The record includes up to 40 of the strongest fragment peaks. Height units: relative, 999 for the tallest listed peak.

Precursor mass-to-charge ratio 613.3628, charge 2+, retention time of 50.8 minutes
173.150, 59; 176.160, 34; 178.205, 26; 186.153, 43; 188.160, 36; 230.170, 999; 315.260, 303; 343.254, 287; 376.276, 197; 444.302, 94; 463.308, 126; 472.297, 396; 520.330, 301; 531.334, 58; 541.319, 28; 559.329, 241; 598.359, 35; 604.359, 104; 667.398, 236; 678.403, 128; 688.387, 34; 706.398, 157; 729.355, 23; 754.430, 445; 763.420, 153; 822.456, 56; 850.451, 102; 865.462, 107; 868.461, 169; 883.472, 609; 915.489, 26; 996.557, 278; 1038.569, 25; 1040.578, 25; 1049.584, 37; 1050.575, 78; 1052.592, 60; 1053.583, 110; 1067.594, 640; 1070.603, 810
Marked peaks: y1 +K[TMT6plex] (376.276), y2 +S (463.308), y3 +G (520.330), y4 +F (667.398), y5 +S (754.430), y6 +E (883.472), b1 +[TMT6plex]-I (343.254), b2 +E (472.297), b3 +S (559.329), b4 +F (706.398), b5 +G (763.420), b6 +S (850.451), y6-H2O (865.462), b3-H2O (541.319), b4-H2O (688.387), a1 (315.260), a2 (444.302), a3 (531.334), a4 (678.403), a6 (822.456), prec-H2O(2+) (604.359), whole tag (230.170)
Sequence: [TMT6plex]-IESFGSK[TMT6plex]
Confidence: 99%
Mass error: -0.8 ppm | Bond coverage: 6 of 6 | Protein's organism: Mus musculus | Measured neutral mass: 1224.711 Da

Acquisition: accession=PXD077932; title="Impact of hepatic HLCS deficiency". Origin (species): Mus musculus. The sample: run type: fraction series; material: liver; genotype: Hlcs floxed; time: 24 h fasted; tmt mix: eGFP-injected control and iCre-injected Hlcs liver knockout; fraction: 9. Proteins were digested with trypsin. The mass spectrometer used was Orbitrap Fusion Lumos, with HCD as the fragmentation method.